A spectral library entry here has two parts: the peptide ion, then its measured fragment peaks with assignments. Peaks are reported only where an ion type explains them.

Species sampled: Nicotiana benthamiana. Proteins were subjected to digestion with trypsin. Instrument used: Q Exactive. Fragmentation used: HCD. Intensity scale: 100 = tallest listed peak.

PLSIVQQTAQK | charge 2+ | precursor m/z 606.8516
(183.149;98) [a2+]
(211.144;43) [b2+]
(280.165;18) [b3-H2O+]
(298.176;34) [b3+]
(346.210;9) [y3+]
(383.265;9) [a4+]
(393.251;8) [b4-H2O+]
(411.263;11) [b4+]
(447.256;16) [y4+]
(558.285;9) [y5-NH3+]
(575.318;13) [y5+]
(686.341;13) [y6-NH3+]
(703.374;29) [y6+]
(802.442;50) [y7+]
(915.525;19) [y8+]
(1002.557;100) [y9+]
(1115.647;26) [y10+]
Est. probability: 99%

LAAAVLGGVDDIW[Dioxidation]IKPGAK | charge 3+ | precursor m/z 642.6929
(157.133;59) [a2+]
(171.112;21) [internal AV]
(185.128;79) [b2+]
(185.164;26) [internal VL-CO]
(201.123;25) [y2-NH3+]
(213.159;11) [internal VL]
(214.118;36) [internal AAA]
(218.149;13) [y2+]
(226.119;11) [internal PGA]
(228.133;19) [internal LGG]
(229.118;10) [internal DI]
(242.149;42) [y5-NH3++]
(256.164;62) [b3+]
(299.207;28) [a4+]
(313.185;23) [internal AAAV]
(327.202;47) [b4+]
(329.145;12) [internal GGVD]
(355.233;19) [internal AAVL]
(372.223;100) [y4+]
(398.275;13) [a5+]
(426.269;30) [b5+]
(500.320;35) [y5+]
(613.406;15) [y6+]
(694.364;29) [y13++]
(750.906;24) [y14++]
(831.472;19) [y7+]
(944.553;11) [y8+]
(1059.576;11) [y9+]
(1174.609;27) [y10+]
(1387.713;16) [y13+]
Est. probability: 90%

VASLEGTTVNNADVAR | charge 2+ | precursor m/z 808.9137
(171.112;21) [b2+]
(173.128;20) [internal SL-CO]
(175.118;13) [y1+]
(201.123;18) [internal SL]
(240.133;24) [b3-H2O+]
(243.134;6) [internal LE]
(246.155;9) [y2+]
(258.144;32) [b3+]
(300.156;4) [internal LEG]
(312.154;3) [internal SLE-H2O]
(330.166;8) [internal SLE]
(343.234;6) [a4+]
(345.223;16) [y3+]
(353.218;14) [b4-H2O+]
(371.229;5) [b4+]
(387.188;4) [internal SLEG]
(401.202;10) [internal ASLE]
(460.251;6) [y4+]
(472.275;4) [a5+]
(500.272;3) [b5+]
(531.292;6) [y5+]
(640.334;3) [b7-H2O+]
(645.331;11) [y6+]
(741.377;5) [b8-H2O+]
(759.373;49) [y7+]
(959.488;47) [y9+]
(1060.535;26) [y10+]
(1099.542;11) [y11-H2O+]
(1117.557;100) [y11+]
(1228.595;12) [y12-H2O+]
(1246.599;60) [y12+]
(1359.693;6) [y13+]
(1446.713;10) [y14+]
Est. probability: 99%